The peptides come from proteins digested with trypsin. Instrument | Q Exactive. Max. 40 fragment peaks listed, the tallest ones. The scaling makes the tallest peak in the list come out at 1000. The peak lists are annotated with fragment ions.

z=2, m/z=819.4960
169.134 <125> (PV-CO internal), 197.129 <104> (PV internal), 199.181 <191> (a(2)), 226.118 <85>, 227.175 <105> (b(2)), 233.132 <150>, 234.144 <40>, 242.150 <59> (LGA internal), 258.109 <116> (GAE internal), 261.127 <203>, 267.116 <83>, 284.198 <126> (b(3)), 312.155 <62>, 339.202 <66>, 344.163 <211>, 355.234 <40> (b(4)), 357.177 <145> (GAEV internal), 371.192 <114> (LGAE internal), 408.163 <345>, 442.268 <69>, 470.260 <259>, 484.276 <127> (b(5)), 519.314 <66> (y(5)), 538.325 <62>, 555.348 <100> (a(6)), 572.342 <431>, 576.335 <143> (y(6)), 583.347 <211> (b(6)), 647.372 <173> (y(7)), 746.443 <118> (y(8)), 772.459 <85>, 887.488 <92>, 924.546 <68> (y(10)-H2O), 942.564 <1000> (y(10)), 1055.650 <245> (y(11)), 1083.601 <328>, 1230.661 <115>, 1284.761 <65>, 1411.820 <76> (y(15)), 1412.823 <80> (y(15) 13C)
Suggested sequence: LLGAEVIPVVAGTGTLK
Posterior probability: 0.99
PTMs: none | Intensity explained: 56% | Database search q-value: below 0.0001 | Measured neutral mass: 1636.977 Da | Residues the ladder does not order: P8-V9, T13-K17
Probable second peptide in the scan: M[Oxidation]LM[Oxidation]FPVDSLPQLSK/2 at m/z 819.42, with 234.144 is y(2), 261.127 is b(2), 408.163 is b(3), 572.342 is y(5), 772.459 is y(7), 887.488 is y(8), 1083.601 is y(10)